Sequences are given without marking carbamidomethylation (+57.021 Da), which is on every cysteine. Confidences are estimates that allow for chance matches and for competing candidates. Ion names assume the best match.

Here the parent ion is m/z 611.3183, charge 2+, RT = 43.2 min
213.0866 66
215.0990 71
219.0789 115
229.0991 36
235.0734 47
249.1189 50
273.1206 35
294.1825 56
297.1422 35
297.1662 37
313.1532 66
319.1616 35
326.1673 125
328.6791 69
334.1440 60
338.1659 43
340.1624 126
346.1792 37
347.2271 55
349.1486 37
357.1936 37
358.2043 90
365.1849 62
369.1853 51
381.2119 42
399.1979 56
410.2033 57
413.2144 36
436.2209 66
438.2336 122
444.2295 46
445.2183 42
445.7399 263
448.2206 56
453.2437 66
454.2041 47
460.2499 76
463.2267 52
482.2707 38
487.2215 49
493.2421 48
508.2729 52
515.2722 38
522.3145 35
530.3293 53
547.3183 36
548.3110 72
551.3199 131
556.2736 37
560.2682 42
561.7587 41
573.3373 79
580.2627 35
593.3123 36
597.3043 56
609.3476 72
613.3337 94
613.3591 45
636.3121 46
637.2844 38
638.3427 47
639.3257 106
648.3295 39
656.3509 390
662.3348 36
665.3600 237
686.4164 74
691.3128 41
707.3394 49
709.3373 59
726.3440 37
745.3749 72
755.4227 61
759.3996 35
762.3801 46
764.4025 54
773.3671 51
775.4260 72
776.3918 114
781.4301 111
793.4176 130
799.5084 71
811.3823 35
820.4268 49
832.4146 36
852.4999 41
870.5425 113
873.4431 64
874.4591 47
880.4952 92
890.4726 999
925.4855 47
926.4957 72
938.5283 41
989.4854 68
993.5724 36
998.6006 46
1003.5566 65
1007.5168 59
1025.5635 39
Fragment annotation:
* 219.0789 = b2
* 294.1825 = y2
* 340.1624 = int. PQN
* 381.2119 = y3
* 413.2144 = int. QNLG
* 438.2336 = y4
* 445.7399 = y8^2
* 453.2437 = int. IPQN
* 551.3199 = y5
* 648.3295 = y6-NH3
* 665.3600 = y6
* 776.3918 = y7-NH3
* 793.4176 = y7
* 873.4431 = y8-NH3
* 890.4726 = y8
* 1003.5566 = y9
Proposed sequence: SMIPQNLGSFK, 0.99
Calculated mass: 1220.6223 Da
Bonds covered: 8 of 10
Precursor neutral mass: 1220.622 Da
Order not shown by the fragments: S1-M2, F10-K11

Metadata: Sample source (organism): Arabidopsis thaliana. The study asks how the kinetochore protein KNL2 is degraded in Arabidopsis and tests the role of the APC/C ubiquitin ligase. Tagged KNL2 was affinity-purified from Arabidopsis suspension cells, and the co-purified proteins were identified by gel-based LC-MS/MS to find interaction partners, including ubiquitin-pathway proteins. Sample conditions: extract: IgG bead affinity purification, in-gel tryptic digest. Proteins were subjected to digestion with trypsin. Mass spectrometer: maXis.